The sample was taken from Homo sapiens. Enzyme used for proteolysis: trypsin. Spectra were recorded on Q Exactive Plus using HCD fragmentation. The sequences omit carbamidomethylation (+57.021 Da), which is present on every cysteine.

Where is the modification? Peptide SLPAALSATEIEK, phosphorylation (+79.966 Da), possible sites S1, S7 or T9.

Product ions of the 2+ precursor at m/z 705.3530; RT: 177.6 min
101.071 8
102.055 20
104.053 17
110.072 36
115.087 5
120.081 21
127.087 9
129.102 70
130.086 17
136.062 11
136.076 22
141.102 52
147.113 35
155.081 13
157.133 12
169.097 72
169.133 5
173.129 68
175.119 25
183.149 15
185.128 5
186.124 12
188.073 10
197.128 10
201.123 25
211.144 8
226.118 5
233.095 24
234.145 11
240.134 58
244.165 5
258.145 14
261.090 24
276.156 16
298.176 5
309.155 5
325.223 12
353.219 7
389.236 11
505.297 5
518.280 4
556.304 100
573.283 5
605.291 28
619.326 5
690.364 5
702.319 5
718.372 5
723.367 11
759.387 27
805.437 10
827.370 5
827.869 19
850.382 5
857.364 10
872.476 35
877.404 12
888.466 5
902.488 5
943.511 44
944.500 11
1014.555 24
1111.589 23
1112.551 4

y5 at 619.326 and y6 at 690.364 can be explained by S7 but not by T9. The ions b2 at 201.123, y11 2+ at 605.291 and y7 at 857.364 fit S7 and not S1. The answer is S7, corresponding to SLPAALS[Phospho]ATEIEK.

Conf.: 0.99
Fragment annotation: 102.055 imm E, 129.102 y1-H2O, 130.086 y1-NH3, 141.102 int. PA-CO, 147.113 y1, 157.133 int. AL-CO, 169.097 int. PA, 173.129 a2, 183.149 int. LP-CO, 185.128 int. AL, 201.123 b2, 211.144 int. LP, 240.134 int. PAA, 258.145 y2-H2O, 276.156 y2, 298.176 b3, 353.219 int. LPAA, 389.236 y3, 518.280 y4, 556.304 y11-H3PO4 2+, 605.291 y11 2+, 619.326 y5, 690.364 y6, 702.319 b7-H2O, 759.387 y7-H3PO4, 857.364 y7, 872.476 y8-H3PO4, 943.511 y9-H3PO4, 1014.555 y10-H3PO4, 1111.589 y11-H3PO4